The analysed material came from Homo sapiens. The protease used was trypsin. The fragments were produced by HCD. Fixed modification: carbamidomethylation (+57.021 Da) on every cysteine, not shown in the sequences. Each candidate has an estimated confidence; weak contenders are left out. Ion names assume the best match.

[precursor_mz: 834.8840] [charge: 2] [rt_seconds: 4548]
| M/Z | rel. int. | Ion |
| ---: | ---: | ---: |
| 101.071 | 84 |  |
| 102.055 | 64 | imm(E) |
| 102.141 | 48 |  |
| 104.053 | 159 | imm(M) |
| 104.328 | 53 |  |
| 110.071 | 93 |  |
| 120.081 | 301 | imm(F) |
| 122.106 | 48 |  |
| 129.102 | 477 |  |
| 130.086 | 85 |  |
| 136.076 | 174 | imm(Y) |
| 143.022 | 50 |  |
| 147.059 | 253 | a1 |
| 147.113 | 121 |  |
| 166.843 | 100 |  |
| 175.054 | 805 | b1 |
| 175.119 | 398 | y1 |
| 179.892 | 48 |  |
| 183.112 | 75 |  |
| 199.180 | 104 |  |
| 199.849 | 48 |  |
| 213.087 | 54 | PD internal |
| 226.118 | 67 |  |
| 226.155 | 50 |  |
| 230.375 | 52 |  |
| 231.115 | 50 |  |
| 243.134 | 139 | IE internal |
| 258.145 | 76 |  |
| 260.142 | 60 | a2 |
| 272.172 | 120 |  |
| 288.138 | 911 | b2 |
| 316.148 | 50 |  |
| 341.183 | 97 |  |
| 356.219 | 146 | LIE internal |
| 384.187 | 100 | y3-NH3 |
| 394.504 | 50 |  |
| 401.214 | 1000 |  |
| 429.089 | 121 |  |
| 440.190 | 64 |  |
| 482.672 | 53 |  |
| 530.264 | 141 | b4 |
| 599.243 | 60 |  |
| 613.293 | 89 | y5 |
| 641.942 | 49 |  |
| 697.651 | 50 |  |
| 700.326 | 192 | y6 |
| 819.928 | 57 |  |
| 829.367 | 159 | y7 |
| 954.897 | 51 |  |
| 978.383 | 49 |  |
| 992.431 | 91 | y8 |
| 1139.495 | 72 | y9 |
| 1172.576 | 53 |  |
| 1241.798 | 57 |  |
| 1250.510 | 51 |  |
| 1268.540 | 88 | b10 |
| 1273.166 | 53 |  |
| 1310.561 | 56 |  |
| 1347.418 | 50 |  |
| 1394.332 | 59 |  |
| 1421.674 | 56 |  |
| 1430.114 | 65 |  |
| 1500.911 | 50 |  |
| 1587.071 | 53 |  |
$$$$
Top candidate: [Carbamyl]-MLIEFYESPDPER, confident
Calculated monoisotopic mass: 1667.7501 Da
Mass error: +2.0 ppm
Matched intensity: 51%
Bond coverage: 9 of 12
Taxon: Homo sapiens
Observed mass: 1667.753 Da